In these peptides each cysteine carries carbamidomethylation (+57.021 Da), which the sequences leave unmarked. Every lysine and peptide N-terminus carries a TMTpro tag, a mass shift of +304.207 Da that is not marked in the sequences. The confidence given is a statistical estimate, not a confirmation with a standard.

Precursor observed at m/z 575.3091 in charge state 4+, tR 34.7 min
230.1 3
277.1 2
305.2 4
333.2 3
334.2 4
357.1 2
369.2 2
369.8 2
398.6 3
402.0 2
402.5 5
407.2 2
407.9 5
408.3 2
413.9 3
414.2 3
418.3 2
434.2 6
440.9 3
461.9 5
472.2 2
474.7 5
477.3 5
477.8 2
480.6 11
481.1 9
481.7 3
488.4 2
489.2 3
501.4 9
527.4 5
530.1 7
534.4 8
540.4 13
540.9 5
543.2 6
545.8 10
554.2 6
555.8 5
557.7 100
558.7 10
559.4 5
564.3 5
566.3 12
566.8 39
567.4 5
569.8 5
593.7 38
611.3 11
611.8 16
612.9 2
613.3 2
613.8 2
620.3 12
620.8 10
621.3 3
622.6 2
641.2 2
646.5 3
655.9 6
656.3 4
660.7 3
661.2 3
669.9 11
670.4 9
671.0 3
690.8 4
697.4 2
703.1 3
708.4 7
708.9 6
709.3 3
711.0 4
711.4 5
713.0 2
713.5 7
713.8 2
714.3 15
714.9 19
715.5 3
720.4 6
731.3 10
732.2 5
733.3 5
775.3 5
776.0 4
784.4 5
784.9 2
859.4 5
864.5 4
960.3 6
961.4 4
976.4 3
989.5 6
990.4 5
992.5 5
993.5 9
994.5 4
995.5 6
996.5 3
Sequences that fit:
* KSENATVTQCHTGTR | 99%
Chemical formula: C82[13C]14H162N26[15N]4O32S
Precursor error: +1.3 ppm
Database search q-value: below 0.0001
Source protein: Bifunctional protein FolD (folD, A0ABY3WE65)
Position in protein: 181-195
Species: Streptomyces formicae
Precursor neutral mass: 2297.207 Da
Peak assignments:
333.2  y3
434.2  y4
731.3  y6
859.4  y7
480.6  y8²⁺
534.4  b4²⁺
620.3  b6²⁺
669.9  b7²⁺
714.3  y6-NH3
732.2  y6 13C

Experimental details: Organism(s): Streptomyces formicae. Sample conditions: material: whole-cell biomass; medium: SFM agar; time: 5 days growth. The peptides come from proteins digested with trypsin. Acquisition: CID on Orbitrap Eclipse. Fragments were measured at unit resolution, so match them within 0.5 m/z.